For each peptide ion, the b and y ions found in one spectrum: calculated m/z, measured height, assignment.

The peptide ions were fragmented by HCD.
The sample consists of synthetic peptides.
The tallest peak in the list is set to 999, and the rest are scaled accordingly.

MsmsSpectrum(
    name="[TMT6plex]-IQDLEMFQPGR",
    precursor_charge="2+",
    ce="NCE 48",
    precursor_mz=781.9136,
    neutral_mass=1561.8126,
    mzs=[175.119, 232.140, 329.193, 343.254, 457.252, 471.313, 586.340, 604.320, 699.424, 735.361, 828.466, 864.403, 959.507, 977.487, 1092.514, 1220.573],
    intensities=[509, 50, 440, 400, 40, 210, 999, 80, 280, 130, 629, 30, 100, 160, 20, 20],
    annotation=["y(1)", "y(2)", "y(3)", "b(1)", "y(4)", "b(2)", "b(3)", "y(5)", "b(4)", "y(6)", "b(5)", "y(7)", "b(6)", "y(8)", "y(9)", "y(10)"]
)

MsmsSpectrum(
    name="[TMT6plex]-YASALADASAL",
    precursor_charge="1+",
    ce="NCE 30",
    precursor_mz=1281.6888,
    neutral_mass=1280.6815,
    mzs=[393.234, 464.271, 551.303, 622.340, 735.424, 806.461, 921.488, 992.525, 1079.557, 1150.594],
    intensities=[270, 270, 340, 639, 649, 390, 999, 350, 290, 130],
    annotation=["b(1)", "b(2)", "b(3)", "b(4)", "b(5)", "b(6)", "b(7)", "b(8)", "b(9)", "b(10)"]
)

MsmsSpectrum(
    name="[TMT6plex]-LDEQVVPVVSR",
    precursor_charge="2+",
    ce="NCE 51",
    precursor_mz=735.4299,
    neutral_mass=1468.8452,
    mzs=[175.119, 262.151, 279.174, 343.254, 361.219, 458.281, 460.288, 557.341, 587.324, 656.409, 715.382, 755.477, 814.451, 883.536, 913.519, 1012.579],
    intensities=[559, 150, 20, 290, 60, 999, 40, 170, 779, 40, 979, 10, 210, 20, 40, 30],
    annotation=["y(1)", "y(2)", "y(5)++", "b(1)", "y(3)", "b(2)", "y(4)", "y(5)", "b(3)", "y(6)", "b(4)", "y(7)", "b(5)", "y(8)", "b(6)", "y(9)"]
)

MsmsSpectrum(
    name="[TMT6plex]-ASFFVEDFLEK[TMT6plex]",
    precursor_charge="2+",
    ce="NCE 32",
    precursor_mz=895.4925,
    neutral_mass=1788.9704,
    mzs=[301.207, 376.276, 388.239, 505.318, 535.308, 618.402, 682.376, 765.471, 781.445, 880.498, 910.487, 1009.540, 1025.514, 1108.609, 1172.583, 1255.677, 1285.667, 1402.746, 1414.709, 1489.778],
    intensities=[619, 959, 460, 480, 559, 310, 659, 999, 509, 410, 330, 480, 839, 300, 220, 270, 180, 140, 220, 250],
    annotation=["b(1)", "y(1)", "b(2)", "y(2)", "b(3)", "y(3)", "b(4)", "y(4)", "b(5)", "y(5)", "b(6)", "y(6)", "b(7)", "y(7)", "b(8)", "y(8)", "b(9)", "y(9)", "b(10)", "y(10)"]
)

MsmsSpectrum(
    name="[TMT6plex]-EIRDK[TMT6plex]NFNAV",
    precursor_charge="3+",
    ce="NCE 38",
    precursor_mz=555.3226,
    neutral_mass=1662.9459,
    mzs=[118.086, 189.123, 303.166, 314.703, 359.213, 372.216, 472.297, 550.845, 596.835, 607.867, 653.377, 681.401, 738.422, 743.425, 773.941, 921.536, 1036.562],
    intensities=[390, 423, 68, 169, 999, 728, 406, 102, 51, 85, 931, 288, 406, 169, 68, 152, 68],
    annotation=["y(1)", "y(2)", "y(3)", "b(3)++", "b(1)", "b(4)++", "b(2)", "b(5)++", "y(8)++", "b(6)++", "y(9)++", "b(7)++", "b(8)++", "b(4)", "b(9)++", "y(6)", "y(7)"]
)

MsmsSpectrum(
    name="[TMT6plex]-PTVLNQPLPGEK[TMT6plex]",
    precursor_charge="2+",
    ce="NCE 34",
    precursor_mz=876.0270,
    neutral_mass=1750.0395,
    mzs=[376.276, 428.271, 505.318, 527.339, 562.340, 640.423, 659.393, 754.466, 772.477, 869.529, 882.525, 979.577, 997.588, 1092.661, 1111.631, 1224.715, 1323.783, 1375.778],
    intensities=[243, 216, 40, 338, 40, 270, 999, 270, 81, 500, 405, 54, 27, 149, 81, 54, 13, 13],
    annotation=["y(1)", "b(2)", "y(2)", "b(3)", "y(3)", "b(4)", "y(4)", "b(5)", "y(5)", "y(6)", "b(6)", "b(7)", "y(7)", "b(8)", "y(8)", "y(9)", "y(10)", "b(11)"]
)

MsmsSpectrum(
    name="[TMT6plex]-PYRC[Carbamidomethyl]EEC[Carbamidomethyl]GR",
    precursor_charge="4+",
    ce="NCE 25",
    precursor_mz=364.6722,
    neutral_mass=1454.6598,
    mzs=[175.119, 196.589, 232.140, 323.697, 392.171, 403.713, 468.234, 483.698, 521.214, 532.755, 810.287],
    intensities=[250, 80, 639, 100, 999, 110, 629, 529, 200, 500, 40],
    annotation=["y(1)", "y(3)++", "y(2)", "b(3)++", "y(3)", "b(4)++", "b(5)++", "y(7)++", "y(4)", "b(6)++", "y(6)"]
)

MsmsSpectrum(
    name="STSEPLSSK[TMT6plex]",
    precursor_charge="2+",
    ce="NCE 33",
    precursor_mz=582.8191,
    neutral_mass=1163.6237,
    mzs=[189.087, 276.119, 376.276, 380.742, 405.162, 463.308, 550.340, 663.424, 760.477, 889.519, 976.551],
    intensities=[180, 40, 120, 659, 70, 240, 529, 170, 999, 20, 50],
    annotation=["b(2)", "b(3)", "y(1)", "y(5)++", "b(4)", "y(2)", "y(3)", "y(4)", "y(5)", "y(6)", "y(7)"]
)

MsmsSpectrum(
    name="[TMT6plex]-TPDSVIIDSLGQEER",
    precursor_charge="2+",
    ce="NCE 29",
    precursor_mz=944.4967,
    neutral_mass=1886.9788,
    mzs=[175.119, 304.162, 331.218, 543.298, 618.284, 630.330, 729.398, 779.391, 818.400, 842.482, 933.427, 955.566, 1046.511, 1070.593, 1157.625, 1159.595, 1258.664, 1327.731, 1345.696, 1455.789, 1557.776, 1584.832, 1713.874],
    intensities=[170, 190, 779, 859, 40, 40, 150, 50, 959, 160, 60, 120, 160, 649, 50, 140, 50, 40, 739, 40, 999, 60, 100],
    annotation=["y(1)", "y(2)", "b(1)", "b(3)", "y(5)", "b(4)", "b(5)", "y(14)++", "y(7)", "b(6)", "y(8)", "b(7)", "y(9)", "b(8)", "b(9)", "y(10)", "y(11)", "b(11)", "y(12)", "b(12)", "y(14)", "b(13)", "b(14)"]
)